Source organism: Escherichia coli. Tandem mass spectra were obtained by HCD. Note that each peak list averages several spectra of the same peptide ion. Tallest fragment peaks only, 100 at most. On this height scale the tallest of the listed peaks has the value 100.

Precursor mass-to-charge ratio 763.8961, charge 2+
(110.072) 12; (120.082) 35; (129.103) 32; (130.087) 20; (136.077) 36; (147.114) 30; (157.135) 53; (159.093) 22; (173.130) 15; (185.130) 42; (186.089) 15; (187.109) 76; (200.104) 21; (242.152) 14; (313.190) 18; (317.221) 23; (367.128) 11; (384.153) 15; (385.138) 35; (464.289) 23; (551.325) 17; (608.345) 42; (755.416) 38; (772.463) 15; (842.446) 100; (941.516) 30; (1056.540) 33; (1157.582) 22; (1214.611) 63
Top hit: LAQGTDVSFGSFGLK (confidence 99%)
Mods: none
Chemical formula: C69H107N17O22
Matched intensity: 81%
From protein: Large ribosomal subunit protein uL16 (rplP, P0ADY7)
Protein positions: 20-34
Residues whose order the peaks leave open: L1-A2, G13-L14
Explained peaks:
* 120.082 = immonium F
* 129.103 = y1-H2O
* 130.087 = y1-NH3
* 147.114 = y1
* 157.135 = a2
* 185.130 = b2
* 186.089 = internal-QG
* 187.109 = internal-VS
* 200.104 = internal-AQ
* 313.190 = b3
* 317.221 = y3
* 464.289 = y4
* 551.325 = y5
* 608.345 = y6
* 755.416 = y7
* 842.446 = y8
* 941.516 = y9
* 1056.540 = y10
* 1157.582 = y11
* 1214.611 = y12